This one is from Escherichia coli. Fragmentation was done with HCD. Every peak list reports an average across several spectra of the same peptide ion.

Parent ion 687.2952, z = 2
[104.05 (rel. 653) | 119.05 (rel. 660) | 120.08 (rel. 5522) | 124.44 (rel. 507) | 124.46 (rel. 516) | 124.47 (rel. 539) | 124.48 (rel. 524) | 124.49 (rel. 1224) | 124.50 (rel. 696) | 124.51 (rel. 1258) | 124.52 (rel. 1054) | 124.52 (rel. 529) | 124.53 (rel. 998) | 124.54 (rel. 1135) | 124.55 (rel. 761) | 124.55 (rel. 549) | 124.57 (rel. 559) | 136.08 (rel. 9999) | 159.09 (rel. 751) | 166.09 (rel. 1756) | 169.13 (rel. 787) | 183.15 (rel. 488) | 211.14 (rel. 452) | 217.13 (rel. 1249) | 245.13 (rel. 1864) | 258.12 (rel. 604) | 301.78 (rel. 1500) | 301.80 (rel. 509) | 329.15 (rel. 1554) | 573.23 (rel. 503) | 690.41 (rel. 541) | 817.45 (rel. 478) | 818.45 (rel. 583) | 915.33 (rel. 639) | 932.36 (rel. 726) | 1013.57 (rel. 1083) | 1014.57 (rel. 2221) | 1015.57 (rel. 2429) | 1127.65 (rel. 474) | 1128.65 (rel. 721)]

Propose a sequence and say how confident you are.
WAAEDMNNLYF
Reliability: 0.99
Other possibilities: none

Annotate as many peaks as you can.
136.08  imm Y
120.08  imm F
166.09  y_1+
159.09  imm W
932.36  b_8+
104.05  imm M
915.33  b_8-NH3+
258.12  b_2+
573.23  b_5+

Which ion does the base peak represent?
m/z 136.08 is assigned as imm Y, that is, the immonium ion of tyrosine.

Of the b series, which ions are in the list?
b2, b5 and b8.